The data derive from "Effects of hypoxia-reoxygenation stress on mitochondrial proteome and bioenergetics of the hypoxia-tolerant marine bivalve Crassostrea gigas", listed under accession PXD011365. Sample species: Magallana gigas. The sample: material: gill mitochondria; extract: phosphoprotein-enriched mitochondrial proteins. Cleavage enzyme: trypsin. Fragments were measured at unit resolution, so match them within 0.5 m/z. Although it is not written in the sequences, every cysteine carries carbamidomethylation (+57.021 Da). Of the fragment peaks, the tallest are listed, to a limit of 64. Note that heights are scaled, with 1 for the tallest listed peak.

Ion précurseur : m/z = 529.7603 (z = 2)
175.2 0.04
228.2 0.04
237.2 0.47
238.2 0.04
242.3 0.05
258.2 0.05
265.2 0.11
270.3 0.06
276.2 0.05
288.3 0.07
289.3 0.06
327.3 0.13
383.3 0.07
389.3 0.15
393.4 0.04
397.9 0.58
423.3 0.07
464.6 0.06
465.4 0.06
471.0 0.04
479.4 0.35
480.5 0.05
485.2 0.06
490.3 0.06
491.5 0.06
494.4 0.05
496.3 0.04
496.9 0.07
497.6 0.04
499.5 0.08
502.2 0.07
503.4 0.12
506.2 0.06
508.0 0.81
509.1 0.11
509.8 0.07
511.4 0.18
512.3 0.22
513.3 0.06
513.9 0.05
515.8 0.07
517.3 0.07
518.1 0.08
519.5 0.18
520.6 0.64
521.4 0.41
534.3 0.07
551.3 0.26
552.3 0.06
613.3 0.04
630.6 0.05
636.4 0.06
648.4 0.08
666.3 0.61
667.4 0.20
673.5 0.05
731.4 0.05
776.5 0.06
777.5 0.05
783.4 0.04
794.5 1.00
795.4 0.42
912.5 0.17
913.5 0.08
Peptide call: TYKDQFEK, probability 0.99
PTMs: none
Formula: C48H71N11O16
Precursor mass error: -1.9 ppm
Intensity explained: 57%
Bond coverage: 7 of 7
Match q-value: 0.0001
Precursor neutral mass: 1057.506 Da
Residues whose order the peaks leave open: none
Ion assignments: 237.2 [a2]; 258.2 [y2-H2O]; 265.2 [b2]; 276.2 [y2]; 393.4 [b3]; 397.9 [y6++]; 423.3 [y3]; 479.4 [y7++]; 490.3 [b4-H2O]; 520.6 [parent-H2O++]; 534.3 [y4-NH3]; 551.3 [y4]; 552.3 [y4 M+1]; 636.4 [b5]; 666.3 [y5]; 667.4 [y5 M+1]; 776.5 [y6-H2O]; 783.4 [b6]; 794.5 [y6]; 795.4 [y6 M+1]; 912.5 [b7]; 913.5 [b7 M+1]